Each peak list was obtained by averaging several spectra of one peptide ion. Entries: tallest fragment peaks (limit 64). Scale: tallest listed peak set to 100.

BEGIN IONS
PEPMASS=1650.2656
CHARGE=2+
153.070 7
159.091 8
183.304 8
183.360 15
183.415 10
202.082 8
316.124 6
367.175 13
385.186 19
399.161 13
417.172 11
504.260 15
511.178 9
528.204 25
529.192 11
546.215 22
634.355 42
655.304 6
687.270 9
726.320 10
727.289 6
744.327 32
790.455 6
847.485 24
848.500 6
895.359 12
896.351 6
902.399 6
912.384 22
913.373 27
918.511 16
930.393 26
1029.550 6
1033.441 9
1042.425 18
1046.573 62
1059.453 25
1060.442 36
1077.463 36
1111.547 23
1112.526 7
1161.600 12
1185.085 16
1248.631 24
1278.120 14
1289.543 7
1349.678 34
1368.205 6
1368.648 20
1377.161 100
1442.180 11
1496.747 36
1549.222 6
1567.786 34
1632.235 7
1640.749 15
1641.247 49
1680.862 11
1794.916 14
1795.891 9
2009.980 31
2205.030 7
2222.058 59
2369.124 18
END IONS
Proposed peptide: SNNTEPTWFPDSQN[Deamidated]LAFTSDQAGRPQVYK
Conf.: 0.99
Mods: deamidation on N14; Formula: C145H211N39O50; Calculated monoisotopic mass: 3298.5167 Da; Explained intensity: 60%; From protein: Tol-Pal system protein TolB (tolB, P0A855); Position in protein: 288-316
Annotated peaks:
- y9, 1046.573
- p-H2O^2+, 1641.247
- y5, 634.355
- b9-NH3, 1060.442
- y13, 1496.747
- b9, 1077.463
- y12, 1349.678
- y14, 1567.786
- internal PTWFPD, 744.327
- b8-NH3, 913.373
- b8, 930.393
- b5-H2O, 528.204
- b9-H2O, 1059.453
- y11, 1248.631
- b8-H2O, 912.384
- b5, 546.215
- y24-H2O^2+, 1368.648
- internal PTW, 385.186
- y8, 918.511
- b4-H2O, 399.161
- internal PTW-H2O, 367.175
- y10, 1161.600
- b4, 417.172
- y15, 1680.862
- y25^2+, 1442.180
- b5-NH3, 529.192
- y16, 1795.891
- b2, 202.082
- imm. W, 159.091
- b11, 1289.543
- a8, 902.399
- b7-NH3, 727.289
- b3, 316.124
- y9-NH3, 1029.550
- y6, 790.455

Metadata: Biological source: Escherichia coli. The technique used to fragment the peptides was HCD.